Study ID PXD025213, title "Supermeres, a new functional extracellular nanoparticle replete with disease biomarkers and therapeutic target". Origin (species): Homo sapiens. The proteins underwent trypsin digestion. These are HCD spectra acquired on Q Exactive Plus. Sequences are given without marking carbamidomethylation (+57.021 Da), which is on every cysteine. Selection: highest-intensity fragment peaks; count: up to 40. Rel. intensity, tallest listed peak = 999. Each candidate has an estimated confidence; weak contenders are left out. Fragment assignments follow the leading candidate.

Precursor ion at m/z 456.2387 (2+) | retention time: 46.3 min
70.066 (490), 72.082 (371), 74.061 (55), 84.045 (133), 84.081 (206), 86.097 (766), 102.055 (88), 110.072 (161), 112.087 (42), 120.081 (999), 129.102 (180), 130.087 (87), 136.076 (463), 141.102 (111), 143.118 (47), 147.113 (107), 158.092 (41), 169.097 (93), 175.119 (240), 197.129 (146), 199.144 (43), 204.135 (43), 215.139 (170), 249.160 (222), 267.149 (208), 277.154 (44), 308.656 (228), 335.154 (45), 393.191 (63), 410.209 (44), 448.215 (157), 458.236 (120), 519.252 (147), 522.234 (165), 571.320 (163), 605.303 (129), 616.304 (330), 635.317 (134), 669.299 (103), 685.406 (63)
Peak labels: E-18 immonium 84.045 | L/I immonium 86.097 | E immonium 102.055 | R-17 immonium 112.087 | Y immonium 136.076 | y1-17 158.092 | y1 175.119 | a2 249.160 | b2 277.154 | y4-64 458.236 | y4 522.234 | y5-64 571.320 | y5 635.317
Interpretation: YLLAM[Oxidation]ER
P(correct): 98%
Modified residues: oxidation on M5
Formula: C40H66N10O12S
Calculated mass: 910.4582 Da
Error: +5.1 ppm
Cleavages seen: 3 of 6
Protein match: Spliceosome associated factor 3, U4/U6 recycling protein (SART3, Q15020)